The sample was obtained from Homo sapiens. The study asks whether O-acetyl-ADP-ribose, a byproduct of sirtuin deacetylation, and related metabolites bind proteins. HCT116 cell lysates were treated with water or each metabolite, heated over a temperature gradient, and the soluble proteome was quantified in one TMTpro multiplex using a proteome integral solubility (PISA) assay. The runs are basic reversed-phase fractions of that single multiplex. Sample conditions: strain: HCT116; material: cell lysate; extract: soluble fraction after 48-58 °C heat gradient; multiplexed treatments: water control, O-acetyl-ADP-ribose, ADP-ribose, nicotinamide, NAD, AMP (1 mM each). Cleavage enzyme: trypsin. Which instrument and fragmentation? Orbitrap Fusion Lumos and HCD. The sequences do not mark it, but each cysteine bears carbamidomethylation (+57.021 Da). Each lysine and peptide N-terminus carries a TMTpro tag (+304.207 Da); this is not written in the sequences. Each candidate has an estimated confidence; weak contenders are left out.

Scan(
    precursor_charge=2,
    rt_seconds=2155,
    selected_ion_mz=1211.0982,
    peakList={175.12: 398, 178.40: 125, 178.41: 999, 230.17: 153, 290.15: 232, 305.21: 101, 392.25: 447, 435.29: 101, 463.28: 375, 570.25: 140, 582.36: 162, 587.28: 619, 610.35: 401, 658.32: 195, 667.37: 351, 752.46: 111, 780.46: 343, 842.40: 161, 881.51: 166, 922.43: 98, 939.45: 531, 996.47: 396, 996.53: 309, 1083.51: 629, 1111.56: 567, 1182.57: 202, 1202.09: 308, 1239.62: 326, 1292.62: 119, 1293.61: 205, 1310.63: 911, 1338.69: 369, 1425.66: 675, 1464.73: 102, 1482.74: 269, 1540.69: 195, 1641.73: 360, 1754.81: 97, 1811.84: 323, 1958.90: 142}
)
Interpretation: SAFGLTDDQVSGPPSAPAEDR 99%
Elemental formula: C97[13C]7H162N26[15N]2O38
Error: +1.6 ppm
Matched intensity: 90%
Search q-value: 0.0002
Protein match: Protein TFG (TFG, Q92734)
Precursor neutral mass: 2420.182 Da
Fragment assignments: y1+ = 175.12 | y2+ = 290.15 | intact tag = 305.21 | b1+ = 392.25 | a2+ = 435.29 | b2+ = 463.28 | y5-NH3+ = 570.25 | a3+ = 582.36 | y5+ = 587.28 | b3+ = 610.35 | y6+ = 658.32 | b4+ = 667.37 | a5+ = 752.46 | b5+ = 780.46 | y8+ = 842.40 | b6+ = 881.51 | y9-NH3+ = 922.43 | y9+ = 939.45 | y10+ = 996.47 | b7+ = 996.53 | y11+ = 1083.51 | b8+ = 1111.56 | y12+ = 1182.57 | p-H2O++ = 1202.09 | b9+ = 1239.62 | y13-H2O+ = 1292.62 | y13-NH3+ = 1293.61 | y13+ = 1310.63 | b10+ = 1338.69 | y14+ = 1425.66 | b12-H2O+ = 1464.73 | b12+ = 1482.74 | y15+ = 1540.69 | y16+ = 1641.73 | y17+ = 1754.81 | y18+ = 1811.84 | y19+ = 1958.90